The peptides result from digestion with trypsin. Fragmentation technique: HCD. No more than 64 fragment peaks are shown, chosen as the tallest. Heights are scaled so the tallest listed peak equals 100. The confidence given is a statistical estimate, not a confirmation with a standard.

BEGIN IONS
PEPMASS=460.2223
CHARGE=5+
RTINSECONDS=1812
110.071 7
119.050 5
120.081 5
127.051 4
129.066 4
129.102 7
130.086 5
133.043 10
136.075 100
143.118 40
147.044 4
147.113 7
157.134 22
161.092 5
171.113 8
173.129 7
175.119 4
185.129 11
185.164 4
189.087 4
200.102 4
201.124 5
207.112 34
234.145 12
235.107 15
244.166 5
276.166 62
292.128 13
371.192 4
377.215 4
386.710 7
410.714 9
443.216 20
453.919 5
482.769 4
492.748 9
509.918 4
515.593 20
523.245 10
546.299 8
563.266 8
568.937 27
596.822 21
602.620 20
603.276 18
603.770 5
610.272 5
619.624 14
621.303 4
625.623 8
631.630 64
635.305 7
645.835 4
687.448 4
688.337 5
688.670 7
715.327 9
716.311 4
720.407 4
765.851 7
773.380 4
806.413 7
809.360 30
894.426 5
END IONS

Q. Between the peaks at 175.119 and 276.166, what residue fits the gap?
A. The gap equals 101.047 and corresponds to threonine (T), which has a residue mass of 101.048.

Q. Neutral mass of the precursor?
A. The calculation (m/z − 1.00728) × 5 returns 2296.075 Da.

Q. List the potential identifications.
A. YAGLSTC(+57.02)FRQEVGSHGRDTR, 99%

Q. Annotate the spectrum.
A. 175.119 y1, 276.166 y2, 371.192 y6++, 443.216 y8++, 492.748 y9++, 621.303 y11++, 515.593 y13+++, 568.937 y14+++, 602.620 y15+++, 631.630 y16+++, 688.337 y18+++, 235.107 b2, 292.128 b3, 894.426 y15-H2O++, 207.112 a2, 129.066 int AG, 143.118 int GL-CO, 161.092 int ST-CO, 171.113 int GL, 173.129 int LS-CO, 189.087 int ST, 201.124 int LS, 110.071 imm H, 120.081 imm F, 133.043 imm C(cam), 136.075 imm Y, 688.670 y18+++ isotope